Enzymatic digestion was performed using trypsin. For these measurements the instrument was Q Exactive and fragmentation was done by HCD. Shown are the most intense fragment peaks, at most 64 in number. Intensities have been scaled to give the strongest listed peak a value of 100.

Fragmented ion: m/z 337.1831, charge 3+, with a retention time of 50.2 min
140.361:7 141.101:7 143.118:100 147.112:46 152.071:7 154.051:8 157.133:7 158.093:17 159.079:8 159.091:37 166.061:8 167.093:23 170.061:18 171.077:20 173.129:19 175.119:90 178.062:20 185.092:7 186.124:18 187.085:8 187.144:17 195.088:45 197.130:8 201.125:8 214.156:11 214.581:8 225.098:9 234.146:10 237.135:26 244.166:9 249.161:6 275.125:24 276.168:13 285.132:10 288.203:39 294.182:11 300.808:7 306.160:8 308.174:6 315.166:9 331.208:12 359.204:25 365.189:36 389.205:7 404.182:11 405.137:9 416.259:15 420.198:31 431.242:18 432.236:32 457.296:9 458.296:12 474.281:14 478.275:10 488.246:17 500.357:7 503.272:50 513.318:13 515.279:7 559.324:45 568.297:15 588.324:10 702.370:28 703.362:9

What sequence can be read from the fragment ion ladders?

Charge 3+ and m/z 337.1831 put the neutral mass of the precursor at 1008.527 Da.

Reading from the C-terminal end, the y series starts at water plus a proton (19.018):
y1 175.119: +156.101 = R
y2 288.203: +113.084 = L/I
y3 474.281: +186.078 = W
y4 588.324: +114.043 = N
y5 702.370: +114.046 = N
What remains between the final y ion and the whole peptide (MH+)? 307.16 = unidentified residues

Combined: [307.16]NNWLR. These steps give only the mass of each gap. L stands for leucine or isoleucine, which have the same mass.

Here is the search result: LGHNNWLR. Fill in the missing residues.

307.16: LGH, 307.164 by calculation
Total: 1008.525 Da calculated, 1008.527 Da from the precursor.

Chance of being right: 0.98
Marked peaks: {"a(2)+": 143.12, "y(1)-NH3+": 158.09, "imm. W": 159.09, "y(1)+": 175.12, "y(2)+": 288.20, "b(3)+": 308.17, "y(3)+": 474.28, "y(4)+": 588.32, "y(5)+": 702.37}